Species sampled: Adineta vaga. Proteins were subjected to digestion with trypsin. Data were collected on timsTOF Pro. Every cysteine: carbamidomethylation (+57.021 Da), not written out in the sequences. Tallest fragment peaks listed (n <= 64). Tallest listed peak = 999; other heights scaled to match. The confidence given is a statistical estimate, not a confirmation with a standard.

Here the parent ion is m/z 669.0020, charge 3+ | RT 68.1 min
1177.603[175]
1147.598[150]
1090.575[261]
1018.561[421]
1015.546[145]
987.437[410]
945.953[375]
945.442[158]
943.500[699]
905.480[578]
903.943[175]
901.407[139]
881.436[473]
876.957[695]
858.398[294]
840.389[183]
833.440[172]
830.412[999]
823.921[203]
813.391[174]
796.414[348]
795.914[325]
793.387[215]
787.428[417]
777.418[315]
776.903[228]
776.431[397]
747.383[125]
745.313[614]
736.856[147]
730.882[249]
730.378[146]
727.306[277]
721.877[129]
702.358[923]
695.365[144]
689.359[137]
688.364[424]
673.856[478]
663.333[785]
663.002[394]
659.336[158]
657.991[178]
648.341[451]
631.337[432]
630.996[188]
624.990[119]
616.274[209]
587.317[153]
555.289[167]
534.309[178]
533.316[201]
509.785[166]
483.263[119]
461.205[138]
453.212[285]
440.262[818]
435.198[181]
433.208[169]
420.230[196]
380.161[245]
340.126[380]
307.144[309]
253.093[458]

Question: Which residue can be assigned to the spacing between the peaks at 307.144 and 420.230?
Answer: The step is 113.086; leucine or isoleucine (L/I) has residue mass 113.084 and matches it.

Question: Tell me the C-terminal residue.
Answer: It is lysine (K).

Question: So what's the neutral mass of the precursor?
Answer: Subtract 1.00728 from the m/z and multiply the result by 3: 2003.984 Da.

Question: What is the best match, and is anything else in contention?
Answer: DHSIYELEIEKDILCK - 99%

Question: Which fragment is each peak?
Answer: 307.144 -> y2 | 420.230 -> y3 | 533.316 -> y4 | 648.341 -> y5 | 776.431 -> y6 | 905.480 -> y7 | 1018.561 -> y8 | 509.785 -> y8 2+ | 1147.598 -> y9 | 695.365 -> y11 2+ | 776.903 -> y12 2+ | 833.440 -> y13 2+ | 876.957 -> y14 2+ | 253.093 -> b2 | 340.126 -> b3 | 453.212 -> b4 | 616.274 -> b5 | 745.313 -> b6 | 858.398 -> b7 | 987.437 -> b8 | 736.856 -> b12 2+ | 793.387 -> b13 2+ | 435.198 -> b4-H2O | 727.306 -> b6-H2O | 840.389 -> b7-H2O | 663.002 -> prec-H2O 3+ | 663.333 -> prec-NH3 3+

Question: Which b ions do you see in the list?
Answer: b2, b3, b4, b5, b6, b7, b8, b12 and b13.

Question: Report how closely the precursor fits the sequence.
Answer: A theoretical m/z of 669.0031 puts the error at -1.6 ppm.

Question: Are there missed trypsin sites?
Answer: Yes, 1; the enzyme did not cut after K11.